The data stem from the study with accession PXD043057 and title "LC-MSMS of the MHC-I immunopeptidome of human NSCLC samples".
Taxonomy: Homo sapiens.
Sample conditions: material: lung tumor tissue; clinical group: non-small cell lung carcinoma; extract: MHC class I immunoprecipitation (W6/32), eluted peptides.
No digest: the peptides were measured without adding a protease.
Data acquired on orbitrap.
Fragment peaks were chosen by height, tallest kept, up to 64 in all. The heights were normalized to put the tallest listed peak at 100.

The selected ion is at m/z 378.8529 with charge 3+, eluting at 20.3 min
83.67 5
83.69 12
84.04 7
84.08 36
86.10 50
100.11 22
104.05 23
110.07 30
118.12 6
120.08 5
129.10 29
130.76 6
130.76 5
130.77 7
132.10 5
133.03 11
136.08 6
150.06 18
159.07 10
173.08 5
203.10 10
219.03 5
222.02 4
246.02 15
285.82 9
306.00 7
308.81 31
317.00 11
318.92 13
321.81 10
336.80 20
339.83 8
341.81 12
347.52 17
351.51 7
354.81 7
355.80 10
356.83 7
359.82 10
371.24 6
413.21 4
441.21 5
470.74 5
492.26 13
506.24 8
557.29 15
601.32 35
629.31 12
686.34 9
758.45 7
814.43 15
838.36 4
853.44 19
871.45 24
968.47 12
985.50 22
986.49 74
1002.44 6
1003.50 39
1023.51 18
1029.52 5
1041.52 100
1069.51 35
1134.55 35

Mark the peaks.
84.08 [K-NH3 immonium], 601.32 [a5], 1134.55 [parent], 110.07 [H immonium], 871.45 [b8], 104.05 [M immonium], 985.50 [b9], 853.44 [b8-H2O], 150.06 [y1], 814.43 [b7], 492.26 [b4], 968.47 [b9-NH3], 629.31 [b5], 686.34 [b6], 506.24 [y5], 120.08 [F immonium]

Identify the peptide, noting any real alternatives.
#1 TRFSHGKGNM: 99%

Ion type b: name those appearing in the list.
b4, b5, b6, b7, b8 and b9.

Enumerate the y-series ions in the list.
y1 and y5.

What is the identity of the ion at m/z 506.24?
m/z 506.24 is labelled y5, which refers to the last 5 residues (GKGNM), charge 1+.

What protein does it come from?
GPALPP motifs-containing protein 1 (GPALPP1, Q8IXQ4), residues 329 to 338.